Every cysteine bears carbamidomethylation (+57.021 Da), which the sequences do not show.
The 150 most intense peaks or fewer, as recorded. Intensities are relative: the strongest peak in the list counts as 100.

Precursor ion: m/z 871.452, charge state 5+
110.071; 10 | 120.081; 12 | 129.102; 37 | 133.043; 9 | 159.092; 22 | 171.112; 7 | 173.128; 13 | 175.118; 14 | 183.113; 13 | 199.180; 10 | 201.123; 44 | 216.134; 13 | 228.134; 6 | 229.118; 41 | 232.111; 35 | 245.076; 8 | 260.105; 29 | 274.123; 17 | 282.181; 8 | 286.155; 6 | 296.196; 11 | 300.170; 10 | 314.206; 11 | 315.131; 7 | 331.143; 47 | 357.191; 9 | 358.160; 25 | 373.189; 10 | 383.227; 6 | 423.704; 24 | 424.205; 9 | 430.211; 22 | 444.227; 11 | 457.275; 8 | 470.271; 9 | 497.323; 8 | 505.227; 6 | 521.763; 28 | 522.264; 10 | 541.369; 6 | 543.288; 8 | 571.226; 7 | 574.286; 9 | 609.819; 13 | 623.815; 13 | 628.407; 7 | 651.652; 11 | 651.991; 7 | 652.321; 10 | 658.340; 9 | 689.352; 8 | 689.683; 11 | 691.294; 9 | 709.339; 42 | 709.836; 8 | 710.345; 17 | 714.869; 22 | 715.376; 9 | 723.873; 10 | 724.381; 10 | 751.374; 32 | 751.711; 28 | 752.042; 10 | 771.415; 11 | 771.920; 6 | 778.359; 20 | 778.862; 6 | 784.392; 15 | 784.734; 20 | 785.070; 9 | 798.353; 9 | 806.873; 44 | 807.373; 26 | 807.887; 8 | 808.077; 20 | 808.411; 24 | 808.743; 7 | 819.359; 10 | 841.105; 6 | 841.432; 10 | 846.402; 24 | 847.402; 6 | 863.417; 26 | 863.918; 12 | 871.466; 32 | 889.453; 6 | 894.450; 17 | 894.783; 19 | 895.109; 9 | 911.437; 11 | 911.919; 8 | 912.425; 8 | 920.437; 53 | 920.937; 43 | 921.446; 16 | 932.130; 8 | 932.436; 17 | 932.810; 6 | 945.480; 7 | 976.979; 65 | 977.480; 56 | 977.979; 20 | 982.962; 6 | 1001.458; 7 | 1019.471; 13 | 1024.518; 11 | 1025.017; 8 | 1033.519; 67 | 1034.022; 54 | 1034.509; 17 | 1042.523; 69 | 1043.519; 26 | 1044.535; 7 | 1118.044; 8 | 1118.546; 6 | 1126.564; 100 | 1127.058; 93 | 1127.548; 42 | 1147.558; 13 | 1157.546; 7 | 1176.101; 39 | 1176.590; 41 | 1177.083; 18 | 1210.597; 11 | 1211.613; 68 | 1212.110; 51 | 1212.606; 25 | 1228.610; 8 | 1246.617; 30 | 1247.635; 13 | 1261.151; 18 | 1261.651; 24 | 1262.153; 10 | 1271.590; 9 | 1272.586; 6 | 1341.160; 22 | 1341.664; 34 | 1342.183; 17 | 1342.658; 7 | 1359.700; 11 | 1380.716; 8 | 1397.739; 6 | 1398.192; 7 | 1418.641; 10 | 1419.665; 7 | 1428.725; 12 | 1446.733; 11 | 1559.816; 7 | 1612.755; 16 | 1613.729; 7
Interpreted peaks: y1 = 175.118, y5 = 652.321, y6 = 709.339, y7 = 846.402, y7²⁺ = 423.704, y8 = 945.480, y9 = 1042.523, y9²⁺ = 521.763, y10 = 1157.546, y11 = 1271.590, y12 = 1418.641, y13²⁺ = 778.359, y14 = 1612.755, y14²⁺ = 806.873, y15²⁺ = 863.417, y16²⁺ = 920.437, y17²⁺ = 976.979, y17³⁺ = 651.652, y18²⁺ = 1033.519, y18³⁺ = 689.352, y19²⁺ = 1126.564, y19³⁺ = 751.374, y20²⁺ = 1176.101, y20³⁺ = 784.392, y21²⁺ = 1211.613, y21³⁺ = 808.077, y22²⁺ = 1261.151, y22³⁺ = 841.105, y23²⁺ = 1341.160, y23³⁺ = 894.450, y24³⁺ = 932.130, b2 = 229.118, b3 = 358.160, b4 = 505.227, b6 = 691.294, b7 = 819.359, b8 = 932.436, b9 = 1019.471, b10 = 1147.558, b10²⁺ = 574.286, b11 = 1246.617, b11²⁺ = 623.815, b12 = 1359.700, b13 = 1446.733, b13²⁺ = 723.873, b14 = 1559.816, y9-H2O = 1024.518, y14-NH3²⁺ = 798.353, y16-H2O²⁺ = 911.437, y16-NH3²⁺ = 911.919, y19-NH3²⁺ = 1118.044, b9-H2O = 1001.458, b11-H2O = 1228.610, b13-H2O = 1428.725, b13-H2O²⁺ = 714.869, b14-H2O²⁺ = 771.415, a2 = 201.123, internal VA = 171.112, internal SK = 216.134, internal IN = 228.134, internal CV-CO = 232.111, internal DE = 245.076, internal CV = 260.105, internal IC = 274.123, internal VW = 286.155, internal ISL-H2O = 296.196, internal WL = 300.170, internal ISL = 314.206, internal GEQ = 315.131, internal CVA = 331.143, internal AVW = 357.191, internal ICV = 373.189, internal CVAV = 430.211, internal ICVA = 444.227, internal QLSK = 457.275, H immonium = 110.071, F immonium = 120.081, C(cam) immonium = 133.043, W immonium = 159.092, y7²⁺ 13C = 424.205, y9²⁺ 13C = 522.264, y17³⁺ 13C = 651.991, y18³⁺ 13C = 689.683, y6 13C = 710.345, b13-H2O²⁺ 13C = 715.376, b13²⁺ 13C = 724.381, y19³⁺ 13C = 751.711, y19³⁺ 13C2 = 752.042, b14-H2O²⁺ 13C = 771.920, y13²⁺ 13C = 778.862, y20³⁺ 13C = 784.734, y20³⁺ 13C2 = 785.070, y14²⁺ 13C = 807.373, y21³⁺ 13C = 808.411, y21³⁺ 13C2 = 808.743, y22³⁺ 13C = 841.432, y7 13C = 847.402, y15²⁺ 13C = 863.918, y23³⁺ 13C = 894.783, y16-NH3²⁺ 13C = 912.425, y16²⁺ 13C = 920.937, y16²⁺ 13C2 = 921.446, y17²⁺ 13C = 977.480, y17²⁺ 13C2 = 977.979, y18²⁺ 13C = 1034.022, y9 13C = 1043.519, y19-NH3²⁺ 13C = 1118.546, y19²⁺ 13C = 1127.058, y21²⁺ 13C = 1212.110, y21²⁺ 13C2 = 1212.606, y22²⁺ 13C = 1261.651, y22²⁺ 13C2 = 1262.153, y11 13C = 1272.586, y23²⁺ 13C = 1341.664
Likeliest peptide: LDEFGEQLSKVISLICVAVWLINIGHFNDPVHGGSWFR
Posterior probability: 0.99
PTMs: only the fixed ones; Molecular formula: C202H302N52O54S; Intensity explained: 84%; Bonds covered: 32 of 37; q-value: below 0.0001; Protein's organism: Mus musculus; Residues the ladder does not order: L1-D2, G5-E6, G34-F37

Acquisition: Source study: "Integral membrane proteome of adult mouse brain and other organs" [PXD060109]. This one is from Mus musculus. The sample: genotype: wild type; material: skeletal muscle; extract: integral membrane fraction (carbonate-extracted); time: adult. Digestion was done with trypsin.